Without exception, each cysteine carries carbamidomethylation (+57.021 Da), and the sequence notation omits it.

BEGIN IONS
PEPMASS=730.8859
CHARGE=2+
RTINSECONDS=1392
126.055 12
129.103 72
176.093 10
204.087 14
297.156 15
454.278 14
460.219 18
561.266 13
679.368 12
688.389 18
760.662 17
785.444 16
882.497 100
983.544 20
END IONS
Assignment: EGKYTPPPHHIGK
Posterior probability: 90%
Modifications: none
Matched intensity: 85%
Protein match: NADH dehydrogenase [ubiquinone] iron-sulfur protein 5 (NDUFS5, O43920)
Protein positions: 89-101
Protein's organism: Homo sapiens
Stretches of unproven order: E1-Y4, P8-H9, H10-K13
Ion assignments:
ion	m/z
y(1)-18	129.10
b(3)-18	297.16
y(4)	454.28
b(4)-18	460.22
b(5)-18	561.27
int PPPHHI	679.37
y(6)	688.39
y(7)	785.44
y(8)	882.50
y(9)	983.54

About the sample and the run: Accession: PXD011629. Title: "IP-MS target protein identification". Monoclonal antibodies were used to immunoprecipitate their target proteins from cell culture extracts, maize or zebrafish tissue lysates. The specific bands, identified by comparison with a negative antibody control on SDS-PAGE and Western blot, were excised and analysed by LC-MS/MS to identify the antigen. Sample conditions: material: SDS-PAGE gel band of immunoprecipitate; treatment: immunoprecipitation with monoclonal antibody; extract: antibody pull-down, in-gel digest. Digestion was done with trypsin. Note that fragmentation was by HCD.